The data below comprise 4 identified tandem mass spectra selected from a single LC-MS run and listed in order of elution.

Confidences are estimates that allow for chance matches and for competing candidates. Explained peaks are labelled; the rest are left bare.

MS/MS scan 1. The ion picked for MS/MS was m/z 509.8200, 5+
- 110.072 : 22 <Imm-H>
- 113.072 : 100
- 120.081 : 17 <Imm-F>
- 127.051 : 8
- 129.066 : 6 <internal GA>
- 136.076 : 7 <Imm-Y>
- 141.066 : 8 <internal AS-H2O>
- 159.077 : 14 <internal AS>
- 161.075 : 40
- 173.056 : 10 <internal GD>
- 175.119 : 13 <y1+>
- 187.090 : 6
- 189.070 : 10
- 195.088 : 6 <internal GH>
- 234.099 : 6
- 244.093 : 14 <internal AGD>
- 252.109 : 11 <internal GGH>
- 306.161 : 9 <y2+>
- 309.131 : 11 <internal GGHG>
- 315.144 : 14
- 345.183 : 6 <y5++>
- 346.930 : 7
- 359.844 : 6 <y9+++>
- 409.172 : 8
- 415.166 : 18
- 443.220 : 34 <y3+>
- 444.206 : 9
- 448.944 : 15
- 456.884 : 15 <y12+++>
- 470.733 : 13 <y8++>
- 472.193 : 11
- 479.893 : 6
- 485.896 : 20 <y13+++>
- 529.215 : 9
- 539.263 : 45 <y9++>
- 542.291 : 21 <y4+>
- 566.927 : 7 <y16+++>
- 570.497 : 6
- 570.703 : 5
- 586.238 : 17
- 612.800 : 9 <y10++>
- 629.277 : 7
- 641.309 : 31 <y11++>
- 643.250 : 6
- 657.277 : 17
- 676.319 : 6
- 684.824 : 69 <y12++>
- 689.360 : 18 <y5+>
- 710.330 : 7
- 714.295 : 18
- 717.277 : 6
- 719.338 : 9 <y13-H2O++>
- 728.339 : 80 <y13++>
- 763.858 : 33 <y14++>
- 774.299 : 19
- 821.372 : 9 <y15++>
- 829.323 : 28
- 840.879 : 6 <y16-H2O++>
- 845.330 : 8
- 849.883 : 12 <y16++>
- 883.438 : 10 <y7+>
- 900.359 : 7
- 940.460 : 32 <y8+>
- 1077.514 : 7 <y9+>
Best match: (carb)-M(ox)GGHGYGGAGDASSGFHGGHFVHMR, very high, 99%

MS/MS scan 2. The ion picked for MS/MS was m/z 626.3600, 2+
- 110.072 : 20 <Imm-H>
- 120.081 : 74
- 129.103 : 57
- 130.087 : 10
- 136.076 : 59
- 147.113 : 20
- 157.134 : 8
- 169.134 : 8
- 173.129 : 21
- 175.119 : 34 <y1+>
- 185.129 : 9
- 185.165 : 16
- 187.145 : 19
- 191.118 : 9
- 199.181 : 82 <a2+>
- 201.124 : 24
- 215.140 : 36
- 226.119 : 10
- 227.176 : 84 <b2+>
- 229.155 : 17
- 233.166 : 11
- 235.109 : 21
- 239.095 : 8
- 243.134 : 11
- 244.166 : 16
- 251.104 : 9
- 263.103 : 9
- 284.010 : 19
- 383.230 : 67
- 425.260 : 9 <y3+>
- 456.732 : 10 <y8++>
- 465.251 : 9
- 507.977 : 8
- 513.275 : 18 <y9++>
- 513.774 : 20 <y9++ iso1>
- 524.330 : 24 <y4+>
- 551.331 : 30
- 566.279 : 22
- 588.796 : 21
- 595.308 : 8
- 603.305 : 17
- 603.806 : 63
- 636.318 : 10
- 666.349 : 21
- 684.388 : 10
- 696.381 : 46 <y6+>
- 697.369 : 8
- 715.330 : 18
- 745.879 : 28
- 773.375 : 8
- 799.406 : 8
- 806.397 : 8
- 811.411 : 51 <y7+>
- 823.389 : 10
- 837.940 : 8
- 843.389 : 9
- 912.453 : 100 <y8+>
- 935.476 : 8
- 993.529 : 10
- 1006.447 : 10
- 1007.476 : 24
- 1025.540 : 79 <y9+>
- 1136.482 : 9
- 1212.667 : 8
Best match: LLLTDGDVHIR, very high, 99%

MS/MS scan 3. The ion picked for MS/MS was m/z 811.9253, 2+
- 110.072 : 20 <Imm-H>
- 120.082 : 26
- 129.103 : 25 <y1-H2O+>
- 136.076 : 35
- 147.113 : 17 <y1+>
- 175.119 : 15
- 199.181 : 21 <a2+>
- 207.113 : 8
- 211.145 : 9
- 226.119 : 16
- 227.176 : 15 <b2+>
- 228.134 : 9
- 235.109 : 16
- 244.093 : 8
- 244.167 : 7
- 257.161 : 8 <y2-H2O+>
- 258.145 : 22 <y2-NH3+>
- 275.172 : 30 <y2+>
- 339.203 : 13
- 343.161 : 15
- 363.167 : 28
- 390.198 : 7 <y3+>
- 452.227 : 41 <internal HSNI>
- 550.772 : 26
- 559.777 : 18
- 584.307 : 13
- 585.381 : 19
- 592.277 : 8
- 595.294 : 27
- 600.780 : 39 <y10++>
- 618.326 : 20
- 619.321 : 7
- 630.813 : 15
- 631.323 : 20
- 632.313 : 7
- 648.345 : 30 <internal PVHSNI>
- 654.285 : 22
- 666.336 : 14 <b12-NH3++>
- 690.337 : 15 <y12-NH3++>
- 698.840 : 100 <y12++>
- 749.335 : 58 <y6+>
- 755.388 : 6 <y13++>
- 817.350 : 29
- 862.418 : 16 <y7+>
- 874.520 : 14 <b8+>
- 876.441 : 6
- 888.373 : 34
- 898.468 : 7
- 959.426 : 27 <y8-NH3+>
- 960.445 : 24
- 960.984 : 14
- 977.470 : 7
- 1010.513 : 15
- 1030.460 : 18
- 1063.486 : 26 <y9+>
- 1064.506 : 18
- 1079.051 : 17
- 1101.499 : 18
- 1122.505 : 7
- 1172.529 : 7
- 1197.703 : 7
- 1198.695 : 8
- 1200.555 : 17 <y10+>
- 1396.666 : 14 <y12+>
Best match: ILPVHSNIPMMDQK, very high, 99%

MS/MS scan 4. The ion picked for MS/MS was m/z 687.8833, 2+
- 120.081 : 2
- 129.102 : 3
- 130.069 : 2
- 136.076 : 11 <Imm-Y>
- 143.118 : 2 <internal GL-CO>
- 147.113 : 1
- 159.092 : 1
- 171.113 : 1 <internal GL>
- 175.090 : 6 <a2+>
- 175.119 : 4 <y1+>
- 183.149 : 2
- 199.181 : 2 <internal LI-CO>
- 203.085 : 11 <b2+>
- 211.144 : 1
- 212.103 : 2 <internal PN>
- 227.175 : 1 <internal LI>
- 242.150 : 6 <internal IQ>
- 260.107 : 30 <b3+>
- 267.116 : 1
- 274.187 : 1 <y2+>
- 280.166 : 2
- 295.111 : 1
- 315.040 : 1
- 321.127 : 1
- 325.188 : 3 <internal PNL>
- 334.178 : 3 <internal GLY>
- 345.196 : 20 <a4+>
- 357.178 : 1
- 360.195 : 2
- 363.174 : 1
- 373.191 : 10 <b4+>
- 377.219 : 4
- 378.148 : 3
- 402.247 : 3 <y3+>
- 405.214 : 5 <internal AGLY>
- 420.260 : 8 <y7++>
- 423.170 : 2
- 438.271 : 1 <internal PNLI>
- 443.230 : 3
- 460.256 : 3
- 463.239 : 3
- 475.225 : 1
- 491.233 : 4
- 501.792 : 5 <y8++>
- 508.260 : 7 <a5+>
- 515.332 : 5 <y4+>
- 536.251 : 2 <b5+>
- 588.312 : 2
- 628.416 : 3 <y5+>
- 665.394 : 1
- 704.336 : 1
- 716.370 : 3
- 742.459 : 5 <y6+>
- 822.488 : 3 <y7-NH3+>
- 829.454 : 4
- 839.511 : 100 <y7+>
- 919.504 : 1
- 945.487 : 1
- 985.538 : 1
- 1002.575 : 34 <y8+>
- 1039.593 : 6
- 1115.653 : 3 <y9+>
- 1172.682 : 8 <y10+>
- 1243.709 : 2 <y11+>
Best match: MAGLYPNLIQVR, very high, 99%

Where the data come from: The sample derives from Homo sapiens. Method used for fragmentation: HCD.